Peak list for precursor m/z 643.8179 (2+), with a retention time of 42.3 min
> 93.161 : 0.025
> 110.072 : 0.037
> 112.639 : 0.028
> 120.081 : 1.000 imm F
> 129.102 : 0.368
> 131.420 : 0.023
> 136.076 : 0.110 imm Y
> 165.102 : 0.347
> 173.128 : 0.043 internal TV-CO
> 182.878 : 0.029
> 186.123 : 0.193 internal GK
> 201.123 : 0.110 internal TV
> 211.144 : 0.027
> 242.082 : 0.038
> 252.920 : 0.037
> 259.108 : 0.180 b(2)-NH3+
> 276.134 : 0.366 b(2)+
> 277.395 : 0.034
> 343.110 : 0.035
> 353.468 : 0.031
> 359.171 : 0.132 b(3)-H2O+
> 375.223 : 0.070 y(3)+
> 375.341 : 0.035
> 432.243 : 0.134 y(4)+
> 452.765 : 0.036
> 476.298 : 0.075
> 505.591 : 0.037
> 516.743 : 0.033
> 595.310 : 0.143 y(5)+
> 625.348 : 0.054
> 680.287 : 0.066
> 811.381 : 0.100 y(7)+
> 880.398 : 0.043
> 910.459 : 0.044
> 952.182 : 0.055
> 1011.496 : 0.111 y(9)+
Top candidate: FQTVTDYGKDL (high)
Mods: none | Formula: C58H87N13O20 | Calculated mass: 1285.6190 Da | Matched intensity: 64% | Backbone bonds with an ion: 5 of 10 | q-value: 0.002 | Protein match: Apolipoprotein A-II (APOA2, P02652) | Species: Homo sapiens | Residues the ladder does not order: F1-Q2, T3-V4, T5-D6, K9-L11

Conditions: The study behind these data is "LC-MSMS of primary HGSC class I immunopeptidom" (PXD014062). Source organism: Homo sapiens. Experimental condition: material: ovarian tumor tissue; clinical group: high-grade serous ovarian carcinoma; extract: MHC class I immunoprecipitated peptides (W6/32). Which protease was used? None; the peptides were measured undigested. MS used: Q Exactive HF.